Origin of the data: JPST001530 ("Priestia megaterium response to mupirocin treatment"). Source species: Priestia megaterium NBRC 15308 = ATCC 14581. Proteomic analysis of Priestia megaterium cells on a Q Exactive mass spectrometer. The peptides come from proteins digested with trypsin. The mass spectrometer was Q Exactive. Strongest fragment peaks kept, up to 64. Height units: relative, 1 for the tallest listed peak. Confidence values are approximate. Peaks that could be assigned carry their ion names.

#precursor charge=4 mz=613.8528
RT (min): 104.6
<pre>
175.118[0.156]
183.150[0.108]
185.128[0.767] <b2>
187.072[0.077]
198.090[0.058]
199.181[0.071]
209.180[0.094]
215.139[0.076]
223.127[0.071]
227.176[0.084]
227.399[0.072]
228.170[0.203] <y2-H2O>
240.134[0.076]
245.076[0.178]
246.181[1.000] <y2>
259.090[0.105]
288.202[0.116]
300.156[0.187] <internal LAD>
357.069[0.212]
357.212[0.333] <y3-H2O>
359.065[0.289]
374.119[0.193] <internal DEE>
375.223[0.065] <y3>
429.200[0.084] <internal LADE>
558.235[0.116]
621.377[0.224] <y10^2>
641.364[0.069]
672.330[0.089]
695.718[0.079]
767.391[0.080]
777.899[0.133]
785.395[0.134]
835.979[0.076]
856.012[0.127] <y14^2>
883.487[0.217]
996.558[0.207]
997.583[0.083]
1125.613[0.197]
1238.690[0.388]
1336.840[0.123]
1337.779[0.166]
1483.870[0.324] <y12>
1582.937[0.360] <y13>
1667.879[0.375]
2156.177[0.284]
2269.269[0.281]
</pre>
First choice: AILADEEKVLEIIREELIEVK
Match probability: 90%
Also possible: none close
Explained intensity: 44%
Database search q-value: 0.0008
Protein match: DNA gyrase subunit A (gyrA, A0A0B6ALX9)
Location: 456-476